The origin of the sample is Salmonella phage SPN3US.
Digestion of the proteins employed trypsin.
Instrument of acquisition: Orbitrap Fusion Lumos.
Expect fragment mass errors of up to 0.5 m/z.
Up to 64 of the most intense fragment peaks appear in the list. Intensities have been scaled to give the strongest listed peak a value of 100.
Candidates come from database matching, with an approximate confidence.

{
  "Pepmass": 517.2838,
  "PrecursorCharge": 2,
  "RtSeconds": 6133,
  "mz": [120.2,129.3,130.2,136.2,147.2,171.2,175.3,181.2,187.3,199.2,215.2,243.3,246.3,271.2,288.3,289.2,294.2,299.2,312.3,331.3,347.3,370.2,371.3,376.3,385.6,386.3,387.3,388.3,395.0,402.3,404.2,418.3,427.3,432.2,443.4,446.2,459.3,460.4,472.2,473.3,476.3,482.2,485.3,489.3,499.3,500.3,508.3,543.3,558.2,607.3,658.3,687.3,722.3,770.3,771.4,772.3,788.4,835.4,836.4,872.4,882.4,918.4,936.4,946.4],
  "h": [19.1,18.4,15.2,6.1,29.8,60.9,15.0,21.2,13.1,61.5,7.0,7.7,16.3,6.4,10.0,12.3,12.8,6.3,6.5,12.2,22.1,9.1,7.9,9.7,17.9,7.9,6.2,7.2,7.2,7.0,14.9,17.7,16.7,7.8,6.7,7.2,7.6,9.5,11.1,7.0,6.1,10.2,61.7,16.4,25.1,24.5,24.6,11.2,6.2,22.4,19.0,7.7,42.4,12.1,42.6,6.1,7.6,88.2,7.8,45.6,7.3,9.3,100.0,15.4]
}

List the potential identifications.
1. PTLDM[+15.9949]LTVK - 99%

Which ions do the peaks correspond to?
129.3 -> y1-H2O+, 147.2 -> y1+, 171.2 -> a2+, 181.2 -> b2-H2O+, 199.2 -> b2+, 246.3 -> y2+, 294.2 -> b3-H2O+, 312.3 -> b3+, 347.3 -> y3+, 418.3 -> y7++, 427.3 -> b4+, 443.4 -> y4-NH3+, 460.4 -> y4+, 508.3 -> precursor-H2O++, 607.3 -> y5+, 687.3 -> b6+, 722.3 -> y6+, 770.3 -> b7-H2O+, 788.4 -> b7+, 835.4 -> y7+, 836.4 -> y7+ 13C, 936.4 -> y8+

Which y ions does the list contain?
y1, y2, y3, y4, y5, y6, y7 and y8.

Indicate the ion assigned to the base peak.
The signal at m/z 936.4 is annotated y8+: the last 8 residues (TLDMLTVK), charge 1+.

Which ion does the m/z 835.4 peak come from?
The ion y7+ accounts for m/z 835.4: the last 7 residues (LDMLTVK), charge 1+.